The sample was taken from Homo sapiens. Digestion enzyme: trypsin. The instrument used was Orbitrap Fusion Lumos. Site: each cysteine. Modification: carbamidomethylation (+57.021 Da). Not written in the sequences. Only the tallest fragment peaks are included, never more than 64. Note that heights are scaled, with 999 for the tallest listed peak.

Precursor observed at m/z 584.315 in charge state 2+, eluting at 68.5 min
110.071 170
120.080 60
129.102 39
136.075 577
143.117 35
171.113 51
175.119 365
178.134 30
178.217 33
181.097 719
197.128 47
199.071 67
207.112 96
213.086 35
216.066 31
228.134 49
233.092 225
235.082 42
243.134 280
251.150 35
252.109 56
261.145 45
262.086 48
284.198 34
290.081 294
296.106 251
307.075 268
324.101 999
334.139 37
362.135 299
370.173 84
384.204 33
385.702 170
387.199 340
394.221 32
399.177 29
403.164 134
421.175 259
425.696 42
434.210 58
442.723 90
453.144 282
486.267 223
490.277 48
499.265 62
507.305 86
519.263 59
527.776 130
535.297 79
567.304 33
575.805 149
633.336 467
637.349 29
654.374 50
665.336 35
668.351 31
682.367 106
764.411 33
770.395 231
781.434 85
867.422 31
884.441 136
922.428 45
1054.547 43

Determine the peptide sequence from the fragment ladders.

With m/z 584.315 and charge 2+, the precursor has a neutral mass of 1166.615 Da.

y-ion ladder, read starting at the C-terminus, from H2O plus a proton (19.018):
y1 175.119: +156.101 = R
y3 387.199: +212.080 = a gap that fits D + P (order open)
y4 486.267: +99.068 = V
y5 633.336: +147.069 = F
y6 770.395: +137.059 = H
y7 884.441: +114.046 = N
y9 1054.547: +170.106 = a gap that fits A + V, or G + L/I (order open)
MH+ minus the last y ion: 113.08 = L/I

b ladder, read from the N-terminal end, beginning with a proton (1.007):
b2 171.113: +170.106 = a gap that fits A + V, or G + L/I (order open)
b3 284.198: +113.085 = L/I
b5 535.297: +251.099 = a gap that fits H + N (order open)
b6 682.367: +147.070 = F
b7 781.434: +99.067 = V
From the last b ion up to MH+ less water: 368.18 = a gap (residues unknown)

Given the precursor mass, the b ion at 171.113 and the y ion at 1054.547 break bonds that are 57.03 apart: G

From these steps alone: LGLNHFV[212.080]R. Any L could be I.

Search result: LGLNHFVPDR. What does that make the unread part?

The gap of 212.080 is PD, calculated 212.080.
Its calculated mass is 1166.620 Da, and the precursor gives 1166.615.

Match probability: 99%
Peak assignments: 110.071 (imm. H), 120.080 (imm. F), 143.117 (a2), 171.113 (b2), 175.119 (y1), 284.198 (b3), 370.173 (y3-17), 384.204 (int HFV), 385.702 (y6^2), 387.199 (y3), 399.177 (int NHF), 434.210 (y7-17^2), 442.723 (y7^2), 486.267 (y4), 499.265 (y8^2), 507.305 (a5), 519.263 (y9-17^2), 527.776 (y9^2), 535.297 (b5), 575.805 (precursor-17^2), 633.336 (y5), 654.374 (a6), 665.336 (b6-17), 682.367 (b6), 764.411 (b7-17), 770.395 (y6), 781.434 (b7), 884.441 (y7), 1054.547 (y9)